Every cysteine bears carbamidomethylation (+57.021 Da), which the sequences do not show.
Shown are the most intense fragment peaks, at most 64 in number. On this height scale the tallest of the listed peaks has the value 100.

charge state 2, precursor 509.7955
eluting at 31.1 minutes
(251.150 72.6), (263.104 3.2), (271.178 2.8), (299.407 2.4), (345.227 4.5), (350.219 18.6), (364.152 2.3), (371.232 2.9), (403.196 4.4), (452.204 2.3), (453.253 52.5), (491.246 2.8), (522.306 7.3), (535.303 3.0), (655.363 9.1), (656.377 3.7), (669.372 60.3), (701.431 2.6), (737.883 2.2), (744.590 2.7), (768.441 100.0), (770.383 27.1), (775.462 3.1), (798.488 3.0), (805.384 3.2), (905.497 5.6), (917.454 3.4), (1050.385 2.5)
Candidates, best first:
* LHVFSFLR (0.99)
Molecular formula: C50H75N13O10 | Calculated mass: 1017.5760 Da | Mass error: +0.5 ppm | Bonds covered: 4 of 7 | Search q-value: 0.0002 | Observed mass: 1017.576 Da | Order not shown by the fragments: S5-R8
Labelled peaks: {"768.44": "y6", "251.15": "b2", "669.37": "y5", "453.25": "y7++", "350.22": "b3", "522.31": "y4", "905.50": "y7", "271.18": "y2-NH3"}

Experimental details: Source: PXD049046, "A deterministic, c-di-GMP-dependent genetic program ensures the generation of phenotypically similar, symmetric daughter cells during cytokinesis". Biological source: Myxococcus xanthus. Sample details: material: cells; treatment: biotin 100 µM and cephalexin 35 µg/ml; time: 4 h; medium: 1% CTT liquid medium; extract: streptavidin enrichment of biotinylated proteins, on-bead tryptic digest. Peptides were generated by digestion with trypsin. Instrument and fragmentation method: Orbitrap Exploris 480, HCD.